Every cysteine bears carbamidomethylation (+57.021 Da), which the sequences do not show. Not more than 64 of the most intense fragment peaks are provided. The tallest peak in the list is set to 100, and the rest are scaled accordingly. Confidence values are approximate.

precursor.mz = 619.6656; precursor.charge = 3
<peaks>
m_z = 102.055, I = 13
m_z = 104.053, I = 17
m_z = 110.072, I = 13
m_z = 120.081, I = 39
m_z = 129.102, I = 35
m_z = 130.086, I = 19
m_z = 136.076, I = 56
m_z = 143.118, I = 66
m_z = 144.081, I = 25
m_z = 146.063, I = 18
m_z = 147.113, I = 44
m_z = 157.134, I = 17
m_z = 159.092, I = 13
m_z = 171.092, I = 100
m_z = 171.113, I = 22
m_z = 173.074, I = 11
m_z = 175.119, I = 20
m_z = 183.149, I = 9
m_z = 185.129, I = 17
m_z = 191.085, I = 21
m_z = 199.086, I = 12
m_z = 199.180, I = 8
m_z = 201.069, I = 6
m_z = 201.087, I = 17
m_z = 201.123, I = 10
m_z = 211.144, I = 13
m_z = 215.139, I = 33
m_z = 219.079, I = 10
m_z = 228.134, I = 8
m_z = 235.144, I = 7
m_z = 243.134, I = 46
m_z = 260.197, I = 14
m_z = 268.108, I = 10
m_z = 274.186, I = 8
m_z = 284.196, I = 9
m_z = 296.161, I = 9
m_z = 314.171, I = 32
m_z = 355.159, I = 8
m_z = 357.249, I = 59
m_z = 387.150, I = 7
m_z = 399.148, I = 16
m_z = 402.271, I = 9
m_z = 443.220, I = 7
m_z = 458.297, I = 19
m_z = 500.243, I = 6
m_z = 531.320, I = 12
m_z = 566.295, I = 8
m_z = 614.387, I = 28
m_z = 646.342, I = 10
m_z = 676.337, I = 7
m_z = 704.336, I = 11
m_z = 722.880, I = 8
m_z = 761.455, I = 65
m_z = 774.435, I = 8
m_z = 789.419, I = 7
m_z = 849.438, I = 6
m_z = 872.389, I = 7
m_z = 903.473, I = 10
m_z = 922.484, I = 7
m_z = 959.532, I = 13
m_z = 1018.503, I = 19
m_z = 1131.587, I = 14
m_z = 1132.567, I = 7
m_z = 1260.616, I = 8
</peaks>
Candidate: GLIEALEIDEKDEAALK (99%)
Mods: none
Molecular formula: C81H137N19O30
Theoretical neutral mass: 1855.9779 Da
Error: -1.6 ppm
Explained intensity: 30%
Bond coverage: 12 of 16
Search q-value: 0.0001
Protein match: NMDA receptor-regulated protein 1 (NCU07936, Q7S9Y2)
Position in protein: 260-276
Observed mass: 1855.975 Da
Identified fragments: 102.055: imm. E, 129.102: y1-18, 130.086: y1-17, 143.118: a2, 147.113: y1, 171.113: b2, 260.197: y2, 284.196: b3, 296.161: int IEA-18, 314.171: int IEA, 387.150: int DEAA, 402.271: y4, 531.320: y5, 566.295: y10^2, 646.342: y6, 722.880: y13^2, 774.435: y7, 903.473: y8, 1018.503: y9, 1131.587: y10

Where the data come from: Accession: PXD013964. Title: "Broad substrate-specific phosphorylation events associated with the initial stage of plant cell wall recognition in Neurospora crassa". The analysed material came from Neurospora crassa. Recorded for this sample: strain: FGSC 2489; genotype: wild type; medium: Vogel's salts, pre-grown on 2% sucrose; treatment: glucomannodextrins; dose: 2 mM; time: 2 minute. Protein cleavage by trypsin. Acquisition was done on Q Exactive.